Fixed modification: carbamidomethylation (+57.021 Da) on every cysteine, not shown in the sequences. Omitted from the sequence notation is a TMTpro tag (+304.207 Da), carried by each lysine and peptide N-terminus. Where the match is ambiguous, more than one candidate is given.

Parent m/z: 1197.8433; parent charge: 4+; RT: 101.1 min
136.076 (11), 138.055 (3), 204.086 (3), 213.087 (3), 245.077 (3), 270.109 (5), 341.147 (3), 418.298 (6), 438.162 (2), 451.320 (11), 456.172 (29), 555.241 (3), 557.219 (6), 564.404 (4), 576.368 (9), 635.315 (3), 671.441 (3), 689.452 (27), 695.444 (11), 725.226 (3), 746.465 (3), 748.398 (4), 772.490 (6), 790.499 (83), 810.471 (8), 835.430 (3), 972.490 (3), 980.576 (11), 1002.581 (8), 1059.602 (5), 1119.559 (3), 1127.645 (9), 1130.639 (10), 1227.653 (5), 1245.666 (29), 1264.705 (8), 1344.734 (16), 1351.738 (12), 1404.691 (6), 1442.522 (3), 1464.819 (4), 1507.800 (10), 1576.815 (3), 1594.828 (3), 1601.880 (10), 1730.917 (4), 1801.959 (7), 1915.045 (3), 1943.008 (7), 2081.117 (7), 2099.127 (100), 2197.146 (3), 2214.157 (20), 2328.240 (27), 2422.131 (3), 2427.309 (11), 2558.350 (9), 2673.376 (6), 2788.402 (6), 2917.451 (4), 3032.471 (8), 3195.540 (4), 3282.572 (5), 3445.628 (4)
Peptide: LGTITPDGADVYSYDEDDMVLDPSLAEHLSHFGIDMLK [high]
PTMs: only the fixed ones | Chemical formula: C200[13C]14H329N45[15N]4O70S2 | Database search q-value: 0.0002 | Protein: Ubiquitin carboxyl-terminal hydrolase (Usp5, A6ILL7) | Location: 248-285 | Measured neutral mass: 4787.344 Da | Order taken from the database: G2-T3, P6-D7, Y14-L21, P23-S24, G33-I34
Assignments:
136.076 11 imm Y
138.055 3 unknown
204.086 3 unknown
213.087 3 internal-PD
245.077 3 internal-DE
270.109 5 internal-PDG
341.147 3 internal-PDGA
418.298 6 b1
438.162 2 unknown
451.320 11 y1
456.172 29 internal-PDGAD
555.241 3 internal-PDGADV
557.219 6 unknown
564.404 4 y2
576.368 9 b3
635.315 3 internal-PSLAEH
671.441 3 b4-H2O
689.452 27 b4
695.444 11 y3
725.226 3 unknown
746.465 3 unknown
748.398 4 unknown
772.490 6 b5-H2O
790.499 83 b5
810.471 8 y4
835.430 3 unknown
972.490 3 unknown
980.576 11 y6
1002.581 8 b7
1059.602 5 b8
1119.559 3 unknown
1127.645 9 y7
1130.639 10 b9
1227.653 5 b10-H2O
1245.666 29 b10
1264.705 8 y8
1344.734 16 b11
1351.738 12 y9
1404.691 6 unknown
1442.522 3 unknown
1464.819 4 y10
1507.800 10 b12
1576.815 3 b13-H2O
1594.828 3 b13
1601.880 10 y11
1730.917 4 y12
1801.959 7 y13
1915.045 3 y14
1943.008 7 unknown
2081.117 7 y16-H2O
2099.127 100 y16
2197.146 3 y17-NH3
2214.157 20 y17
2328.240 27 unknown
2422.131 3 unknown
2427.309 11 unknown
2558.350 9 unknown
2673.376 6 unknown
2788.402 6 unknown
2917.451 4 unknown
3032.471 8 unknown
3195.540 4 unknown
3282.572 5 unknown
3445.628 4 unknown

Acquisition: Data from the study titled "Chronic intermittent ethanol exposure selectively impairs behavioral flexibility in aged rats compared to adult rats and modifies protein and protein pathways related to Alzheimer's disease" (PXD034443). Source species: Rattus norvegicus. Sample details: material: hippocampus; time: young adult (8 weeks old at start); tmt mix: ethanol gavage and water gavage rats; fraction: 24. Digestion was done with trypsin. The data come from Q Exactive HF.